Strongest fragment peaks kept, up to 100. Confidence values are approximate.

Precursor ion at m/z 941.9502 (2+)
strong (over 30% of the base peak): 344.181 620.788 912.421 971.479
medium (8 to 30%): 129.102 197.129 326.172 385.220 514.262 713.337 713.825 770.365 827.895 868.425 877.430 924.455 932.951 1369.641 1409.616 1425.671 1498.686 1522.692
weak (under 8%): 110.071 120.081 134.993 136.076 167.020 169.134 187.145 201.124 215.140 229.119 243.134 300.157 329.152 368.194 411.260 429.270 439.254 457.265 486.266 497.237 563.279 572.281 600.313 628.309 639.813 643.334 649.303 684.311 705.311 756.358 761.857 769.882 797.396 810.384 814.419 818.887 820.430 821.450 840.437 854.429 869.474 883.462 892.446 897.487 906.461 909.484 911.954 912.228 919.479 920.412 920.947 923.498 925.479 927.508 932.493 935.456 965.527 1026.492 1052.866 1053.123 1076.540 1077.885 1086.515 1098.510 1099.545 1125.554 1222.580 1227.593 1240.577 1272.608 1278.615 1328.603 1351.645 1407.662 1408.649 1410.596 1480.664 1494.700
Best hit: VEREPWDGRDGELPVE
Certainty: 99%
Explained intensity: 73%
Source protein: Protein disulfide-isomerase A6 (PDIA6, Q15084)
Taxon: Homo sapiens
Precursor neutral mass: 1881.886 Da
Residues the ladder does not order: V1-E2, G8-R9
Explained peaks: 912.421 = b7 | 971.479 = y9 | 344.181 = y3 | 620.788 = b10 2+ | 1369.641 = y12 | 713.825 = b12 2+ | 827.895 = y14 2+ | 932.951 = precursor-H2O 2+ | 514.262 = b4 | 1522.692 = b13-NH3 | 770.365 = b13 2+ | 197.129 = int. PV | 868.425 = b15 2+ | 385.220 = b3 | 1409.616 = b12-NH3 | 326.172 = y3-H2O | 1498.686 = y13 | 243.134 = int. EL | 169.134 = int. PV-CO | 486.266 = a4 | 1240.577 = b10 | 705.311 = b12-NH3 2+ | 457.265 = y4 | 215.140 = int. EL-CO | 797.396 = b6 | 1086.515 = y10 | 818.887 = b14 2+ | 1480.664 = y13-H2O | 229.119 = b2 | 439.254 = y4-H2O | 497.237 = b4-NH3 | 201.124 = a2 | 1408.649 = b12-H2O | 563.279 = b9 2+ | 368.194 = b3-NH3 | 761.857 = b13-NH3 2+ | 643.334 = y6 | 1351.645 = y12-H2O | 810.384 = b14-NH3 2+ | 300.157 = int. GEL | 649.303 = b11 2+ | 1222.580 = b10-H2O | 1125.554 = b9 | 1272.608 = y11

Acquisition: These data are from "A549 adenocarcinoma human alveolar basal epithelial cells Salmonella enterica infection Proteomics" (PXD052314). The study covers Escherichia coli and Homo sapiens. Conditions of this sample: strain: A549; material: cells. The peptides were measured without protease digestion. Fragment spectra were generated by HCD and measured on Orbitrap Exploris 480.